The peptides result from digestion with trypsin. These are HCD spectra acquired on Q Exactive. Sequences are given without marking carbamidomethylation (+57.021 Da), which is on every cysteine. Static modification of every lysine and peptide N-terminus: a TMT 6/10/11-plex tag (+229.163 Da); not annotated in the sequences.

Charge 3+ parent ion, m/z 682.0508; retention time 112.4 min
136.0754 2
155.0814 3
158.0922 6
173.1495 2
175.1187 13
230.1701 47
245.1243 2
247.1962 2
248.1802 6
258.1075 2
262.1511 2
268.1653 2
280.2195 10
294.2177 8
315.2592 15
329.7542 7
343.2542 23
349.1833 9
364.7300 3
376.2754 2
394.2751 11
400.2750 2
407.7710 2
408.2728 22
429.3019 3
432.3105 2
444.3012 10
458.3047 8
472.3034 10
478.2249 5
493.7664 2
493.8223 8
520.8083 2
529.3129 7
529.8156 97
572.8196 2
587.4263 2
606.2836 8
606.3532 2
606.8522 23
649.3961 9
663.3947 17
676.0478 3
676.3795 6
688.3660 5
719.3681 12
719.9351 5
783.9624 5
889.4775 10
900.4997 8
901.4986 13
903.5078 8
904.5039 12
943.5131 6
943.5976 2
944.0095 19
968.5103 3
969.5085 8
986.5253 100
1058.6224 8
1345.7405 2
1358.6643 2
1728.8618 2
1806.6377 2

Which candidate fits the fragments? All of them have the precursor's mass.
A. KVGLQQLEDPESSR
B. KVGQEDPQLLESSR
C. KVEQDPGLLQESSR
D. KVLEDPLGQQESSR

Choice C, KVEQDPGLLQESSR. Looking at matched b and y ions, we get 8 for A, 9 for B, 21 for C and 10 for D.

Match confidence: firm
Peak assignments:
* 155.0814 = internal-PG
* 158.0922 = y1-NH3
* 175.1187 = y1
* 230.1701 = tag ion
* 245.1243 = y2-NH3
* 258.1075 = internal-EQ
* 262.1511 = y2
* 268.1653 = internal-PGL
* 294.2177 = b1(2+)
* 349.1833 = y3
* 408.2728 = b3(2+)
* 472.3034 = b4(2+)
* 478.2249 = y4
* 493.7664 = y9(2+)
* 520.8083 = b5-H2O(2+)
* 529.8156 = b5(2+)
* 587.4263 = b1
* 606.2836 = y5
* 606.8522 = b7(2+)
* 663.3947 = b8(2+)
* 676.0478 = prec-H2O(3+)
* 676.3795 = prec-NH3(3+)
* 719.3681 = y6
* 719.9351 = b9(2+)
* 783.9624 = b10(2+)
* 889.4775 = y8
* 943.5976 = b4
* 968.5103 = y9-H2O
* 986.5253 = y9
* 1058.6224 = b5
* 1358.6643 = y12